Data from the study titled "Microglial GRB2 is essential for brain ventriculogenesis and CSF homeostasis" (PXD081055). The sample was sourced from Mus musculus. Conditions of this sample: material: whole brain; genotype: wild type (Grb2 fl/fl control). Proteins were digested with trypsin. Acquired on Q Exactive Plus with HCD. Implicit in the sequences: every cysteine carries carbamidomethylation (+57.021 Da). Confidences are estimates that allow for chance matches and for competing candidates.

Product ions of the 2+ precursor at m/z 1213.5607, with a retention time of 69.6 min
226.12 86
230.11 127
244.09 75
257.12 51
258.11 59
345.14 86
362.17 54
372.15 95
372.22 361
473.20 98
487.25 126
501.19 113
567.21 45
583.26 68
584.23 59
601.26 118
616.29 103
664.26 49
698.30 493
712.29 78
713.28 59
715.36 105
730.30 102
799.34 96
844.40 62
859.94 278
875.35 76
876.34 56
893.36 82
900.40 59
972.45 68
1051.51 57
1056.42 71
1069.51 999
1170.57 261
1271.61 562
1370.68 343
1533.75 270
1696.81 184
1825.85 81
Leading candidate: TQDQQEYYVTTPGAEVEDPQK 90%
Modifications: none
Elemental formula: C104H156N26O41
Error: +6.1 ppm
Matched intensity: 82%
Bonds covered: 16 of 20
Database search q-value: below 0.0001
From protein: Ankyrin-2 (Ank2, Q8C8R3)
Position in protein: 3708-3728
Precursor neutral mass: 2425.107 Da
Residues the ladder does not order: T1-Q2, G13-A14, P19-K21
Peak labels:
int. PQ	226.12
b2	230.11
int. QD	244.09
int. QQ	257.12
int. QE	258.11
b3	345.14
int. QDQ	372.15
y3	372.22
b4	473.20
y4	487.25
int. DQQE	501.19
b5-NH3	584.23
b5	601.26
y5	616.29
b6-H2O	712.29
b6-NH3	713.28
y6	715.36
b6	730.30
y7	844.40
b7-H2O	875.35
b7-NH3	876.34
b7	893.36
y9	972.45
y10-H2O	1051.51
b8	1056.42
y10	1069.51
y11	1170.57
y12	1271.61
y13	1370.68
y14	1533.75
y15	1696.81
y16	1825.85